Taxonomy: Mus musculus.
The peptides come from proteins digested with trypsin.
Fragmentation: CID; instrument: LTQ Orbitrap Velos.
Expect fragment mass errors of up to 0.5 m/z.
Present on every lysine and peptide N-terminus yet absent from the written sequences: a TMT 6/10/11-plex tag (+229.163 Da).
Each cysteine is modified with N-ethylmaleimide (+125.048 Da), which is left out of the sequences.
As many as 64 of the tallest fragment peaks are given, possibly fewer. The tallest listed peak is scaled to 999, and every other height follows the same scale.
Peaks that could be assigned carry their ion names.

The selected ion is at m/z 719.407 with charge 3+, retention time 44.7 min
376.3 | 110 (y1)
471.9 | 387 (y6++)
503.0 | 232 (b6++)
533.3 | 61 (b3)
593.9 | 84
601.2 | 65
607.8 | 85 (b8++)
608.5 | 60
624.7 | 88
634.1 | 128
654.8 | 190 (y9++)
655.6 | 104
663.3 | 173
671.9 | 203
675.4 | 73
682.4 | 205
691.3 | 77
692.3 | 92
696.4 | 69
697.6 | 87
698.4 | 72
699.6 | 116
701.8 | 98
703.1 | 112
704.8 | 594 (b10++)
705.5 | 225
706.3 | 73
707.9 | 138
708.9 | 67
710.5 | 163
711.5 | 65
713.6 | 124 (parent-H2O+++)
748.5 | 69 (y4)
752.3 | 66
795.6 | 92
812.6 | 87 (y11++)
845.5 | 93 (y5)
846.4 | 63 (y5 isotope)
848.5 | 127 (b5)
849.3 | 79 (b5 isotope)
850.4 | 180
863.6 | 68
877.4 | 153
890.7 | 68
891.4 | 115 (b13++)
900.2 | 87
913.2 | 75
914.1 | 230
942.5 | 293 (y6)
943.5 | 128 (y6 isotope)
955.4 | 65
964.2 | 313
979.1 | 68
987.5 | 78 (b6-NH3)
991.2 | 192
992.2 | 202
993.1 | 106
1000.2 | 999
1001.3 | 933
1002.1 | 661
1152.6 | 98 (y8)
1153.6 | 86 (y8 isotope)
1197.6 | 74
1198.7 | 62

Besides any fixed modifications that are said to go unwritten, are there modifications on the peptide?
The answer is no.

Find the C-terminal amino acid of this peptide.
K, that is, lysine.

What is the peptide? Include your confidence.
TTTWERPLPPGWEK
Probability: 99%

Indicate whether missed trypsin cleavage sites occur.
Zero.